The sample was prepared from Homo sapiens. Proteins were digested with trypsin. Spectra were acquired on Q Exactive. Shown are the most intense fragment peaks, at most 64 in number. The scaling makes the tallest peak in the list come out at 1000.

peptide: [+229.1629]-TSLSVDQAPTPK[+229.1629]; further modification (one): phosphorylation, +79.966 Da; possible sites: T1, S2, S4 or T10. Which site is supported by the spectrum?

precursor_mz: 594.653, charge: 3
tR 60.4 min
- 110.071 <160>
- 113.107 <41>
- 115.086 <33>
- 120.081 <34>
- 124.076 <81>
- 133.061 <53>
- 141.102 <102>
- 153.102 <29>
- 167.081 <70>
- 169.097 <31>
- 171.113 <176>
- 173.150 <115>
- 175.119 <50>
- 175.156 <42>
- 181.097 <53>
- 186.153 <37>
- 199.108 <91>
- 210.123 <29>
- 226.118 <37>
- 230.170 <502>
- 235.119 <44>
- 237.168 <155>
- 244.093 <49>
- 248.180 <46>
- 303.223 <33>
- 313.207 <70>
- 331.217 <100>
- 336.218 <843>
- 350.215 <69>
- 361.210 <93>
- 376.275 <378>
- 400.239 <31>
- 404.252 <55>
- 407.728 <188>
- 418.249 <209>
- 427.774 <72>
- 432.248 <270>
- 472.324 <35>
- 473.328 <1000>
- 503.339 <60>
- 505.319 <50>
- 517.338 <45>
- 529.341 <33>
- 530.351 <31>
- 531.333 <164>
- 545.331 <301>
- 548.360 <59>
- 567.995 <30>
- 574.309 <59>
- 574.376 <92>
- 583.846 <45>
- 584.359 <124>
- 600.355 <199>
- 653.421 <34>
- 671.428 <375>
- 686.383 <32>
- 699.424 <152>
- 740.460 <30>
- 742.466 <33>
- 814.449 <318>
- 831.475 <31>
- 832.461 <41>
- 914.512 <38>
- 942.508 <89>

Checked against b2 at 418.249 and b3 at 531.333: S4 fits, no fit for S2. The evidence from b1 at 331.217, b2 at 418.249 and b3 at 531.333 fits S4 and not T1. With the modification on S4 there is a fit to y4²⁺ at 336.218, y3 at 574.376 and y4 at 671.428; with it on T10 there is not. The modification is assigned to S4: [+229.1629]-TSLS[+79.9663]VDQAPTPK[+229.1629].

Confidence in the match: 0.99
Peak identities:
376.275: y1
473.328: y2
237.168: y2²⁺
574.376: y3
671.428: y4
336.218: y4²⁺
742.466: y5
331.217: b1
418.249: b2
531.333: b3
653.421: y4-H2O
400.239: b2-H2O
600.355: b4-H3PO4
699.424: b5-H3PO4
814.449: b6-H3PO4
942.508: b7-H3PO4
303.223: a1
503.339: a3
141.102: int(AP-CO)
169.097: int(AP)
171.113: int(PT-CO)
181.097: int(PT-H2O)
199.108: int(PT)
244.093: int(DQ)
230.170: whole tag